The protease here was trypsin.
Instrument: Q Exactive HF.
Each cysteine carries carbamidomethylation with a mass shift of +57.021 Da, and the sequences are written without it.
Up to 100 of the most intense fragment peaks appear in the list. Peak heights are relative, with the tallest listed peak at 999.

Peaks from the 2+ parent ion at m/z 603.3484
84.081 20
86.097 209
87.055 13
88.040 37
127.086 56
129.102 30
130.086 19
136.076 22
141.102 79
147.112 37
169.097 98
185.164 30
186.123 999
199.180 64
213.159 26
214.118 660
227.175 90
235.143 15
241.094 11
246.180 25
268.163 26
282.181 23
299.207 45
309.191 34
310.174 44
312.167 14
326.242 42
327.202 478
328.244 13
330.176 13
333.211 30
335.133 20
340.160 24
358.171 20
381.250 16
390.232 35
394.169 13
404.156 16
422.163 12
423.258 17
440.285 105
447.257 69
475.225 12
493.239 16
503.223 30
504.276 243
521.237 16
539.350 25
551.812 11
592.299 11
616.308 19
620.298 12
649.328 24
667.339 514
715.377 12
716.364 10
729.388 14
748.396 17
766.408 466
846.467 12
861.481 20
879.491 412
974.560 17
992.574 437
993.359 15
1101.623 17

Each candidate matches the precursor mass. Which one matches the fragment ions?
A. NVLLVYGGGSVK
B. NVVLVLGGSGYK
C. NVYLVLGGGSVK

It's A: NVLLVYGGGSVK.

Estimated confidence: 0.99
Assignments: 84.08 (immonium K-17); 86.10 (immonium L/I); 87.06 (a1); 129.10 (y1-18); 130.09 (y1-17); 136.08 (immonium Y); 147.11 (y1); 185.16 (int VL-28); 186.12 (a2); 199.18 (int LL-28); 213.16 (int VL); 214.12 (b2); 227.18 (int LL); 246.18 (y2); 299.21 (a3); 309.19 (b3-18); 310.17 (b3-17); 326.24 (int VLL); 327.20 (b3); 333.21 (y3); 335.13 (int YGGG); 390.23 (y4); 423.26 (b4-17); 440.29 (b4); 447.26 (y5); 504.28 (y6); 539.35 (b5); 649.33 (y7-18); 667.34 (y7); 748.40 (y8-18); 766.41 (y8); 861.48 (y9-18); 879.49 (y9); 974.56 (y10-18); 992.57 (y10)